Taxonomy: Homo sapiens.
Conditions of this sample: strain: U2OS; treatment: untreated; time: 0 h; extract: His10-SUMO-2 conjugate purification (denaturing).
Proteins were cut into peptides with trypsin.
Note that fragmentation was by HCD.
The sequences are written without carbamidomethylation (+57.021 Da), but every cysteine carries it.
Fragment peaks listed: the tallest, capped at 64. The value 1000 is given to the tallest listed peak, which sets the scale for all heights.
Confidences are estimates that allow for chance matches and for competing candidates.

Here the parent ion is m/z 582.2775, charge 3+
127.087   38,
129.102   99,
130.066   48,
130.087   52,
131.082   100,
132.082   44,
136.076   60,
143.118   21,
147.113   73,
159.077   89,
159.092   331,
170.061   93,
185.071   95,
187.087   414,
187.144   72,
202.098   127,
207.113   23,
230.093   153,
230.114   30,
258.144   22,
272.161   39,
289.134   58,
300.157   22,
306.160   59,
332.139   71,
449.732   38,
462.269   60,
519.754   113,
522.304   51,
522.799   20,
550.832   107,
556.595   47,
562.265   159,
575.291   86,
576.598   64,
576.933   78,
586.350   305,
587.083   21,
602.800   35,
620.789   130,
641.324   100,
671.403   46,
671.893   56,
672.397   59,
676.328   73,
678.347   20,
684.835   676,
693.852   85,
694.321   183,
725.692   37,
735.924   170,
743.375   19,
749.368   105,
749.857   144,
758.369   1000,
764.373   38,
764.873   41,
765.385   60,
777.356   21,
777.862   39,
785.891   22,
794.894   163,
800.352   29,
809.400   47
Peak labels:
- 147.113: y1+
- 641.324: y10++
- 684.835: y11++
- 758.369: y12++
- 230.093: b1+
- 129.102: y1-H2O+
- 130.087: y1-NH3+
- 575.291: y9-NH3++
- 676.328: y11-NH3++
- 749.368: y12-H2O++
- 749.857: y12-NH3++
- 202.098: a1+
- 576.598: p-NH3+++
- 136.076: imm Y
- 159.092: imm W
- 576.933: p-NH3+++ 13C
Potential peptides:
- [Carbamyl]-WFSDTRYNQRNSK 0.90
Molecular formula: C75H109N25O24 | Cleavages seen: 4 of 12 | Protein's organism: Homo sapiens | Neutral mass: 1743.811 Da | Order not fixed by the main ion series: D4-S12